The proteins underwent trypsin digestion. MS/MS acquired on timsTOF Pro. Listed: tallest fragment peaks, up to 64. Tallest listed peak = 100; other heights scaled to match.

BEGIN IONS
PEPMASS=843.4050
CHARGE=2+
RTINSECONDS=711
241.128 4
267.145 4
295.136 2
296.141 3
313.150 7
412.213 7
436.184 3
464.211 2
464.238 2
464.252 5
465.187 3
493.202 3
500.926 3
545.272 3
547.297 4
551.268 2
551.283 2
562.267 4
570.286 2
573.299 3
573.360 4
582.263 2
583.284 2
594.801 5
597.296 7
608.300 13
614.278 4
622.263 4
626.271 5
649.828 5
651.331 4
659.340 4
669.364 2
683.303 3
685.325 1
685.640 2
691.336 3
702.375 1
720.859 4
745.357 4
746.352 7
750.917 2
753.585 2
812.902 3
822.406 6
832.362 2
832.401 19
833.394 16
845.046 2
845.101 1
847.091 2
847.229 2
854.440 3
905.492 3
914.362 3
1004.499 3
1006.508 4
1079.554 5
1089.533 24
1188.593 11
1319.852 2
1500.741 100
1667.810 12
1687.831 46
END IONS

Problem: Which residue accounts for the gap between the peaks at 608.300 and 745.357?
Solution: That is a gap of 137.057, so it matches histidine (H) (residue mass 137.059).

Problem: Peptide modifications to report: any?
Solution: No, there is none to report.

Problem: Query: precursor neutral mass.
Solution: With 1.00728 as the proton mass, (m/z − 1.00728) × 2 = 1684.795 Da.

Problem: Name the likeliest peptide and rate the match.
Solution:
#1 GQPSQVSAVSHGSSTTR	highly likely, 90%

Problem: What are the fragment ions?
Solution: int QPS = 313.150; y4 = 464.252; y11 2+ = 545.272; y5 = 551.283; int PSQVSA = 570.286; y12 2+ = 594.801; b6 = 597.296; y6 = 608.300; y13-H2O 2+ = 649.828; y7 = 745.357; y8 = 832.401; b9 = 854.440; y11 = 1089.533; y12 = 1188.593; y15 = 1500.741

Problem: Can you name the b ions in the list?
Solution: b6 and b9.

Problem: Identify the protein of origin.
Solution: Zinc metalloprotease (CCNA_02914, A0A0H3CAA6), residues 513 to 529.

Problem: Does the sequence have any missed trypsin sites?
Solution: Missed cleavages: none.